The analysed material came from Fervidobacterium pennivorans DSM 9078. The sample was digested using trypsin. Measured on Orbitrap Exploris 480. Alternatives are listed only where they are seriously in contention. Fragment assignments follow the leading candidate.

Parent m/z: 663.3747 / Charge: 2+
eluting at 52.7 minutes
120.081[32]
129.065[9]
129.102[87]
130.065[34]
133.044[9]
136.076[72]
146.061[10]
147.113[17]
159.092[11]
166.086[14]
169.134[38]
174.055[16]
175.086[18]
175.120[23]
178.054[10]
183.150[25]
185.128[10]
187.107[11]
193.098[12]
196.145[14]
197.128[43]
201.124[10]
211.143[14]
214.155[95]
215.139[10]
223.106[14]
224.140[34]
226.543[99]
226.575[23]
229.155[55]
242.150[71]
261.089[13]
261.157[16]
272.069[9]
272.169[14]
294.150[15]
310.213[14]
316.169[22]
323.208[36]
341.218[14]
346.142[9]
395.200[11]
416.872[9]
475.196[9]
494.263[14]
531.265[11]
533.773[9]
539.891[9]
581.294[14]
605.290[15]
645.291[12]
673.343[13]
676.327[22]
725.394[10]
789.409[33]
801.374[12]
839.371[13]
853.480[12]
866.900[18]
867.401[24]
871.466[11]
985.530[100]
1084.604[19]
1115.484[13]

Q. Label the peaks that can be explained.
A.
| m/z | ion |
|---|---|
| 261.157 | y2 +KN |
| 605.290 | y6 |
| 676.327 | y7 +A |
| 789.409 | y8 +L |
| 985.530 | y10 +PV |
| 1084.604 | y11 +V |
| 242.150 | b2 +QI |
| 341.218 | b3 +V |
| 224.140 | b2-18 |
| 323.208 | b3-18 |
| 214.155 | a2 |
| 310.213 | internal-IVP |

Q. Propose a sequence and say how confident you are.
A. QIVPVLAGSAEKN (prob. 99%)

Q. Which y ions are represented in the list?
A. y2, y6, y7, y8, y10 and y11.

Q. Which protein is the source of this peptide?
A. Elongation factor G (Ferpe_0029, H9U9J8), residues 238 to 250.

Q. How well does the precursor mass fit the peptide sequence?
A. A theoretical m/z of 663.3748 puts the error at -0.2 ppm.

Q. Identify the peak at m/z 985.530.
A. The ion y10 gives the peak at m/z 985.530; it corresponds to the last 10 residues (PVLAGSAEKN), charge 1+.